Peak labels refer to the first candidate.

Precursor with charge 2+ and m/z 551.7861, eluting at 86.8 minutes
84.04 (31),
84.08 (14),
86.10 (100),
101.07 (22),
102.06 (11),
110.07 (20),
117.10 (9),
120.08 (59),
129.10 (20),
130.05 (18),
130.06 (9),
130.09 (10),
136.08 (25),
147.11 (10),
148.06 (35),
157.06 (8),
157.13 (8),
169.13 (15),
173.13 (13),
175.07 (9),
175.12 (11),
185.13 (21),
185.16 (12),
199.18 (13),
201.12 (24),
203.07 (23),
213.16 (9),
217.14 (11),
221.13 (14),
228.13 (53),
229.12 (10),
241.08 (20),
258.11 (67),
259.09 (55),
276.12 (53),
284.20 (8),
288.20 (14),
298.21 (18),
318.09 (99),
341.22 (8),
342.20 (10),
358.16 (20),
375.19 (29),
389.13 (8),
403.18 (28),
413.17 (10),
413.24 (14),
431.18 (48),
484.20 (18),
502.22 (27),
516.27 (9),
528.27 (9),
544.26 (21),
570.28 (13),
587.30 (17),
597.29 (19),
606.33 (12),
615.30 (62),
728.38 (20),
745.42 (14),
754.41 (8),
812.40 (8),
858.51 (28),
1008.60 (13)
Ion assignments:
y1+ 148.06
y2+ 276.12
y3+ 375.19
b2+ 203.07
b3+ 318.09
b4+ 431.18
b5+ 544.26
b6+ 615.30
b7+ 728.38
y1-H2O+ 130.05
y2-H2O+ 258.11
y2-NH3+ 259.09
y3-NH3+ 358.16
b4-H2O+ 413.17
b6-H2O+ 597.29
a2+ 175.07
a4+ 403.18
a5+ 516.27
a6+ 587.30
IA-CO internal 157.13
IA internal 185.13
IV-CO internal 185.16
DL-CO internal 201.12
IV internal 213.16
VQ internal 228.13
DL internal 229.12
AIV internal 284.20
LIA internal 298.21
IVQ internal 341.22
DLI internal 342.20
DLIA internal 413.24
Imm-E-H2O 84.04
Imm-L/I 86.10
Imm-Q 101.07
Imm-E 102.06
Top hit: SDDLIAIVQE, probability 0.99
Modified residues: none; Chemical formula: C47H79N11O19; Monoisotopic mass: 1101.5554 Da; Mass error: +2.1 ppm; Share of listed intensity explained: 69%; Cleavages seen: 8 of 9; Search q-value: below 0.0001; Protein match: 20 kDa chaperonin, chloroplastic (TGME49_263530, A0A125YNE4); Location: 118-127; Precursor neutral mass: 1101.558 Da; Order not shown by the fragments: S1-D2

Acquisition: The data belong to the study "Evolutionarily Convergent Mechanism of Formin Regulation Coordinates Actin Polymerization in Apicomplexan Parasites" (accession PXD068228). Biological source: Toxoplasma gondii ME49. Sample conditions: strain: ME49; extract: in-gel tryptic digest. The sample was digested using trypsin. The mass spectrometer was Orbitrap Eclipse.